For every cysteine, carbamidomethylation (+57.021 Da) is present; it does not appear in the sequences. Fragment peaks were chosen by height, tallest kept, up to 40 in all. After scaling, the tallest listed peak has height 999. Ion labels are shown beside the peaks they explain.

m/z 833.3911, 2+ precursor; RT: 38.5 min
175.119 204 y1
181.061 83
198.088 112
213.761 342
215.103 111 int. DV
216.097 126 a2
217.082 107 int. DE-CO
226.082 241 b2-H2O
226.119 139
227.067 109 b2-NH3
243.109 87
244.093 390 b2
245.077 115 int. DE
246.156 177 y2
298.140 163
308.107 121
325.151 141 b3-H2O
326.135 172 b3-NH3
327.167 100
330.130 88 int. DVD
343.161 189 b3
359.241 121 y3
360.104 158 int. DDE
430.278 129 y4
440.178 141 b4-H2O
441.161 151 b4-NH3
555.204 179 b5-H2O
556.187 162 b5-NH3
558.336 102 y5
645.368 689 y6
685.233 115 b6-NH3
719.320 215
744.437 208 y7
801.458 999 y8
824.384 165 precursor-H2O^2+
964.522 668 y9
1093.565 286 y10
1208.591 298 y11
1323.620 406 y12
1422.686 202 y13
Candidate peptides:
  QDVDDEYGVSQALAR (99%)
PTMs: none
Elemental formula: C69H108N20O28
Backbone bonds with an ion: 13 of 14
Observed mass: 1664.768 Da
Order not fixed by the main ion series: Q1-D2

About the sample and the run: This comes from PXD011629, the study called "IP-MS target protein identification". Recorded for this sample: material: SDS-PAGE gel band of immunoprecipitate; treatment: immunoprecipitation with monoclonal antibody; extract: antibody pull-down, in-gel digest. Proteins were proteolysed with trypsin. Note that fragmentation was by HCD.